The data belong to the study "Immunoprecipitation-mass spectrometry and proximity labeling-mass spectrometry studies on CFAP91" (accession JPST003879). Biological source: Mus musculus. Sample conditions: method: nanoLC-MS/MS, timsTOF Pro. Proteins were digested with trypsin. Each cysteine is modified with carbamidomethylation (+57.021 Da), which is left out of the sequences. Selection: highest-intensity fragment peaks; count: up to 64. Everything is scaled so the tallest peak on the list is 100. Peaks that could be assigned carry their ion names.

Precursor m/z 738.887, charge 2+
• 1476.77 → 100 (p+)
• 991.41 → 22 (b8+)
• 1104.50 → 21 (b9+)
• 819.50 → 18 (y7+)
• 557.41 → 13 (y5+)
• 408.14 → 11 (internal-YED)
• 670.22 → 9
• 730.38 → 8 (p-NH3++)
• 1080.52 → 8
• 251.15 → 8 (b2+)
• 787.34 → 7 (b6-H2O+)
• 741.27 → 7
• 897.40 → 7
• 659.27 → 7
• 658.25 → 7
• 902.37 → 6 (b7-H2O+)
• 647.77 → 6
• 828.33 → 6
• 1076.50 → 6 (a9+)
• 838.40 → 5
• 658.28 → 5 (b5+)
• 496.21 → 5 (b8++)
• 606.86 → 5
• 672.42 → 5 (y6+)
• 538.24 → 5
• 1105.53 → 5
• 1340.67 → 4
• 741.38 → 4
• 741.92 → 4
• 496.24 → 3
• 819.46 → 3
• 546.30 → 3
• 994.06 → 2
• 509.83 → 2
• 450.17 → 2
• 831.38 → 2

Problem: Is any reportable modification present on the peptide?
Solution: No modification to report.

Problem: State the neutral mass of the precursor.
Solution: 1475.759 Da, the result of (m/z minus 1.00728) times 2.

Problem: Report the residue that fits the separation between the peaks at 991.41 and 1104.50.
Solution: The distance between the peaks is 113.09, which fits the residue mass of leucine or isoleucine (L/I), 113.08.

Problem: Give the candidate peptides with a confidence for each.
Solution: HIYEDFDALLLK, 99%

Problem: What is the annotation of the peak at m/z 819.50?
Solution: The signal at m/z 819.50 is annotated y7+: the last 7 residues (FDALLLK), charge 1+.